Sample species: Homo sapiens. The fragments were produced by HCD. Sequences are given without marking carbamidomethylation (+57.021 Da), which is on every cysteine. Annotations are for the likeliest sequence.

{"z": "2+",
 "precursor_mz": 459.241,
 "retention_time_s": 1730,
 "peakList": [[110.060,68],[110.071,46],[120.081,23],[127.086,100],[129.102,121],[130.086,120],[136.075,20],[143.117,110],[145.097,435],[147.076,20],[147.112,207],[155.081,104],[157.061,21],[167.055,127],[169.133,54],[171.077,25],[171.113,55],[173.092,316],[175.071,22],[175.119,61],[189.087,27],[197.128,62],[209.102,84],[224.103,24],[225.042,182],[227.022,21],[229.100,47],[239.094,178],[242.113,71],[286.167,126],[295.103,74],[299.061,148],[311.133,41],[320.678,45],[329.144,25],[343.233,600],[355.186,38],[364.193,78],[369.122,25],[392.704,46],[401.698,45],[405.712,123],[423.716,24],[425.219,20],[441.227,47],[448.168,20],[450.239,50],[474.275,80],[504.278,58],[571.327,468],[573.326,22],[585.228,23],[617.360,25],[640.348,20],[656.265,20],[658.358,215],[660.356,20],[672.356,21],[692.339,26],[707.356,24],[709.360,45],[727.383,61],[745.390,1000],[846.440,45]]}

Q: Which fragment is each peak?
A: 147.112 = y1 | 343.233 = y3 | 474.275 = y4 | 571.327 = y5 | 286.167 = y5(2+) | 658.358 = y6 | 745.390 = y7 | 846.440 = y8 | 173.092 = b2 | 129.102 = y1-H2O | 130.086 = y1-NH3 | 640.348 = y6-H2O | 320.678 = y6-H2O(2+) | 727.383 = y7-H2O | 364.193 = y7-H2O(2+) | 155.081 = b2-H2O | 242.113 = b3-H2O | 329.144 = b4-H2O | 145.097 = a2 | 450.239 = precursor-H2O(2+) | 147.076 = int. SS-CO | 157.061 = int. SS-H2O | 169.133 = int. PV-CO | 171.077 = int. TS-H2O | 175.071 = int. SS | 189.087 = int. TS | 197.128 = int. PV | 229.100 = int. PM | 425.219 = int. PMPV

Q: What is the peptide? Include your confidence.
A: ATSSPMPVK
Posterior probability: 0.99